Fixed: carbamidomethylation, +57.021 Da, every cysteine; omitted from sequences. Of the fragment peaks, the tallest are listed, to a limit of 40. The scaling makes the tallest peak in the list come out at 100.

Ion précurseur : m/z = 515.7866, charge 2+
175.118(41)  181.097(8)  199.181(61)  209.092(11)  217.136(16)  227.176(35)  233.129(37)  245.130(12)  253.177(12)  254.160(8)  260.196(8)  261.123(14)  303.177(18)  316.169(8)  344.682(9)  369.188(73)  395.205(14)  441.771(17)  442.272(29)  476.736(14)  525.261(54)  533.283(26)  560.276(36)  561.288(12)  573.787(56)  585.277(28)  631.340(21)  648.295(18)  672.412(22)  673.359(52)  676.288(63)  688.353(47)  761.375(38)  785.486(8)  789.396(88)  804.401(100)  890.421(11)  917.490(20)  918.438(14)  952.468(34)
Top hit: LLMLQEQR
Certainty: 90%
Modified residues: none | Formula: C44H79N13O13S | Precursor mass error: -5.3 ppm | Explained intensity: 30% | Residues the ladder does not order: Q5-E6
Marked peaks:
175.12 → y1
303.18 → y2
560.28 → y4
673.36 → y5
804.40 → y6
917.49 → y7
227.18 → b2
199.18 → a2

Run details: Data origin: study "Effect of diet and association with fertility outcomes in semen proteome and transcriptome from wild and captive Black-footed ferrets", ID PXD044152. The sample comes from Mustela nigripes. Semen from wild and captive black-footed ferrets kept on different diets (wild prairie dog diet, control horsemeat diet, vitamin E supplemented diet, carcass diet) was profiled by proteomics and transcriptomics to explore links between diet, captivity and fertility. For proteomics, semen from animals of the same diet group was pooled because protein amounts were small. Semen pellets lysed in RIPA buffer with protease/phosphatase inhibitors; S-Trap tryptic digestion; C18 nanoLC (60 min) on Orbitrap Exploris 480, data-dependent top-30 HCD acquisition; label-free quantification with MSFragger/IonQuant. Conditions of this sample: material: semen (pooled by diet group); method: C18 nanoLC 60 min, Orbitrap Exploris 480, data-dependent acquisition. The proteins underwent trypsin digestion.